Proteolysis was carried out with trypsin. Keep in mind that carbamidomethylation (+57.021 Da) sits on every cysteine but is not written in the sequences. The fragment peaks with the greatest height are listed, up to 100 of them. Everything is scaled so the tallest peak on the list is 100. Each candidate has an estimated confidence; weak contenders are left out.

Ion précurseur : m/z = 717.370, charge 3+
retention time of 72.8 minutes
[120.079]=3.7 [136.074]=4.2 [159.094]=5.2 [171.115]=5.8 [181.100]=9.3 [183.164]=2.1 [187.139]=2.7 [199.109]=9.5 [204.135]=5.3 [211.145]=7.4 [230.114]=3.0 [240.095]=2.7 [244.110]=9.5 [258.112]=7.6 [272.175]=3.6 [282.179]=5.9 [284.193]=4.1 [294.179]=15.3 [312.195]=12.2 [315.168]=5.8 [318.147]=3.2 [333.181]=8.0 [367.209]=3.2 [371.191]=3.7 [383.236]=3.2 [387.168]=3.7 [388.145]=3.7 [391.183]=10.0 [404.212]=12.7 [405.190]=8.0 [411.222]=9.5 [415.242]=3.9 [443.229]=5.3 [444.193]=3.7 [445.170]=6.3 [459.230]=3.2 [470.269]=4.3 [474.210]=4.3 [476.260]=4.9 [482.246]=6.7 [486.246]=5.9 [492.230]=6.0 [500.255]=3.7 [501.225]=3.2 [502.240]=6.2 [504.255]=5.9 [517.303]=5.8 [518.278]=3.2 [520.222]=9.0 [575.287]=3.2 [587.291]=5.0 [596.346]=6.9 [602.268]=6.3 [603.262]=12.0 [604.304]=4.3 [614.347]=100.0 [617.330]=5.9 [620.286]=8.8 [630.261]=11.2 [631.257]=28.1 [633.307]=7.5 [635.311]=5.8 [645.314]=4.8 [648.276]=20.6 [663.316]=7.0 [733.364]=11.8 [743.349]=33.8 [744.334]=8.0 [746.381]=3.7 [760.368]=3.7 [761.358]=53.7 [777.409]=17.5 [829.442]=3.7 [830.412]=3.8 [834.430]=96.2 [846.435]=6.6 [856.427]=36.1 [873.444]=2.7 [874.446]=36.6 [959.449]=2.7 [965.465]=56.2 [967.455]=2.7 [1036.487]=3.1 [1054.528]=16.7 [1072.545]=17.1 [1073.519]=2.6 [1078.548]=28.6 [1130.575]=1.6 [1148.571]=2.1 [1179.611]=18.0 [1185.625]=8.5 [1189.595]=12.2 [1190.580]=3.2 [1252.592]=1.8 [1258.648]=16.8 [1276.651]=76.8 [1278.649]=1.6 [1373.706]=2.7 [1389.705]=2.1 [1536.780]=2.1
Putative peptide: QEFGWIIPTLMGYPLAEGK (very high)
PTMs: none; Formula: C102H152N22O27S; Calculated monoisotopic mass: 2149.0918 Da; Explained intensity: 77%; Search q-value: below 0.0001; Stretches of unproven order: Q1-E2, F3-W5, G18-K19
Peak labels: 120.079 = imm F, 136.074 = imm Y, 159.094 = imm W, 199.109 = internal PT, 204.135 = y2, 211.145 = internal IP, 230.114 = a2, 240.095 = b2-H2O, 258.112 = b2, 282.179 = internal PLA, 315.168 = y3-H2O, 318.147 = internal GYP, 333.181 = y3, 371.191 = internal LAEG, 387.168 = b3-H2O, 388.145 = b3-NH3, 404.212 = y4, 411.222 = internal PLAE, 443.229 = internal PTLM, 444.193 = b4-H2O, 445.170 = b4-NH3, 500.255 = internal PTLMG, 504.255 = internal FGWI, 517.303 = y5, 520.222 = internal EFGW, 596.346 = y6-H2O, 614.347 = y6, 620.286 = a5, 630.261 = b5-H2O, 631.257 = b5-NH3, 648.276 = b5, 663.316 = internal PTLMGY, 733.364 = a6, 743.349 = b6-H2O, 744.334 = b6-NH3, 761.358 = b6, 777.409 = y7, 834.430 = y8, 856.427 = b7-H2O, 874.446 = b7, 965.465 = y9, 1054.528 = b9-H2O, 1072.545 = b9, 1078.548 = y10, 1179.611 = y11, 1185.625 = b10, 1258.648 = y12-H2O, 1276.651 = y12, 1373.706 = b12, 1536.780 = b13